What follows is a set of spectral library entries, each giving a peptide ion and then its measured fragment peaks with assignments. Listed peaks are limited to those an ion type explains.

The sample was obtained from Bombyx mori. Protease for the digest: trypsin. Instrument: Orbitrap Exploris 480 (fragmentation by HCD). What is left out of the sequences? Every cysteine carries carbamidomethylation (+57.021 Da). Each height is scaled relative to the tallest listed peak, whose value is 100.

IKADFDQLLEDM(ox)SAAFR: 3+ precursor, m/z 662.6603
175.120;79 <y1>
322.187;23 <y2>
393.226;35 <y3>
464.263;38 <y4>
551.296;76 <y5>
634.336;42 <y6-64>
698.332;31 <y6>
749.360;65 <y7-64>
801.383;18 <b7-17>
813.358;58 <y7>
818.407;87 <b7>
878.404;100 <y8-64>
931.494;69 <b8>
942.400;77 <y8>
991.487;45 <y9-64>
Certainty: 0.99

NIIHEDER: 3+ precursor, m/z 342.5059
110.072;100 <imm. H>
112.087;6 <imm. R-17>
158.093;8 <y1-17>
175.119;62 <y1>
200.140;21 <a2>
223.156;20 <int. IH-28>
251.151;26 <int. IH>
267.109;4 <int. HE>
286.152;6 <y2-18>
304.162;66 <y2>
334.145;5 <y5-18^2+>
390.687;7 <y6-18^2+>
399.692;44 <y6^2+>
419.190;10 <y3>
495.224;6 <int. IHED>
530.221;5 <y4-18>
548.232;41 <y4>
685.294;16 <y5>
Certainty: 0.99